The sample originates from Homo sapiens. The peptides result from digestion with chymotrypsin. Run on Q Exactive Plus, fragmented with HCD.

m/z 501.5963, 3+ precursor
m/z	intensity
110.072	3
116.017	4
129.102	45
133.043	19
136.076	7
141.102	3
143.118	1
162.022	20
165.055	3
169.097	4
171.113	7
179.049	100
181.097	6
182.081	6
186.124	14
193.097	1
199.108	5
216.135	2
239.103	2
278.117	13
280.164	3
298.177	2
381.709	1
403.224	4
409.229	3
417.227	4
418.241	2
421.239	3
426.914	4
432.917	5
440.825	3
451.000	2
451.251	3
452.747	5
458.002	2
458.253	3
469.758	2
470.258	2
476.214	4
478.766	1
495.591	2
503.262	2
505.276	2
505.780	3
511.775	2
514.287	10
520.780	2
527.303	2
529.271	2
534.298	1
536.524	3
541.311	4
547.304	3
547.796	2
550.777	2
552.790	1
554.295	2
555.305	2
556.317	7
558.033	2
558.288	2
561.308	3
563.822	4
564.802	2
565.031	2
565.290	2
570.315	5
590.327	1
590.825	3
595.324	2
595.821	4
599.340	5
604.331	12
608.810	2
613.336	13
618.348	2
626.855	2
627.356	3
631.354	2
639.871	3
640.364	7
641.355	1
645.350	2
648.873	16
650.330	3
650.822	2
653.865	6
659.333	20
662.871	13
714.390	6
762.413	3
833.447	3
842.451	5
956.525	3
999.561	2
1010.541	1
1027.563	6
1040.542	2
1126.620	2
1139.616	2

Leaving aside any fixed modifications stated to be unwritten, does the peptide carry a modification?
Yes, it bears carbamidomethylation on C14.

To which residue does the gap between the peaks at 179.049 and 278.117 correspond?
The gap equals 99.068 and corresponds to valine (V), which has a residue mass of 99.068.

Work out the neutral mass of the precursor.
It comes to 1501.767 Da, via (m/z − 1.00728) × 3.

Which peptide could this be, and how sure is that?
* GKTGRVDKNAPTVC[Carbamidomethyl] | 99%

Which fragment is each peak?
y1	179.049
y2	278.117
y4	476.214
y11(2+)	608.810
y12(2+)	659.333
b2	186.124
b7	714.390
b9	956.525
b9(2+)	478.766
b10	1027.563
b10(2+)	514.287
b12(2+)	613.336
b13(2+)	662.871
y12-H2O(2+)	650.330
y12-NH3(2+)	650.822
b2-NH3	169.097
b9-H2O(2+)	469.758
b9-NH3(2+)	470.258
b10-NH3	1010.541
b10-H2O(2+)	505.276
b11-NH3(2+)	554.295
b12-H2O(2+)	604.331
b13-H2O(2+)	653.865
p-H2O(3+)	495.591
int(PT-CO)	171.113
int(PT-H2O)	181.097
int(PT)	199.108
int(PTV-H2O)	280.164
int(PTV)	298.177
C(cam) immonium	133.043

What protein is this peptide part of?
Coronin-1A (CORO1A, P31146), residues 65 to 78.

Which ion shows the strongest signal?
The signal at m/z 179.049 corresponds to y1, namely the last residue (C), charge 1+.

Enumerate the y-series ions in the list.
y1, y2, y4, y11 and y12.

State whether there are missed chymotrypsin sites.
Zero missed sites.